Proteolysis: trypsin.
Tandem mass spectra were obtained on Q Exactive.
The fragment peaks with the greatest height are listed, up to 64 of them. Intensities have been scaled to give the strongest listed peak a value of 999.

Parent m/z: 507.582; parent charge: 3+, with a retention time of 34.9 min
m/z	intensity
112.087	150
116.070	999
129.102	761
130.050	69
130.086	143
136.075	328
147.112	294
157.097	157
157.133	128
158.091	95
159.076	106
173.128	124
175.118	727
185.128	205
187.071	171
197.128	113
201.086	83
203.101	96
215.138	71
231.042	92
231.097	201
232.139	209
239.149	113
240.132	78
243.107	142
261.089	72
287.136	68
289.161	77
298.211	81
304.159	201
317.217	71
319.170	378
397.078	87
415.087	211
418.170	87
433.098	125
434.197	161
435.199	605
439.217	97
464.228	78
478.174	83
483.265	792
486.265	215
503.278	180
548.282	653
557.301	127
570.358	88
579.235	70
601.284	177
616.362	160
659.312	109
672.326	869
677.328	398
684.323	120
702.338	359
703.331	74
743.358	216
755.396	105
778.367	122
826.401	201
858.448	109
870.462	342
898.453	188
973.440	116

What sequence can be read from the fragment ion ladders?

The precursor m/z of 507.582 at charge 3+ translates to a neutral mass of 1519.724 Da.

The y ladder begins at 19.018 (water plus a proton) and is read from the C-terminus:
y1 175.118: +156.100 = R
y2 304.159: +129.041 = E
y3 435.199: +131.040 = M
y4 548.282: +113.083 = L/I
y5 677.328: +129.046 = E
y6 778.367: +101.039 = T
End of the y ladder to MH+: 742.36 = a stretch of undetermined residues

Here is the b series, read from the N-terminus and starting from a proton (1.007):
b 486.265: +485.258 = a stretch of undetermined residues
b 557.301: +71.036 = A
b 672.326: +115.025 = D
b 743.358: +71.032 = A
b 973.440: +230.082 = a gap that fits E + T (order open)

Together the steps give {485.258}ADATELMER, with each open stretch written as its mass. Read L as L or I.

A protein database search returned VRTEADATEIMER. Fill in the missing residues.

485.258 = VRTE (calculated 485.260)
The peptide's calculated mass is 1519.730 Da.

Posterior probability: 0.99
Fragment assignments:
112.09  immonium R-17
158.09  y1-17
175.12  y1
239.15  b2-17
287.14  y2-17
304.16  y2
418.17  y3-17
435.20  y3
486.27  b4
548.28  y4
557.30  b5
659.31  y5-18
672.33  b6
677.33  y5
702.34  y12-18^2
743.36  b7
778.37  y6
826.40  b8-18
973.44  b9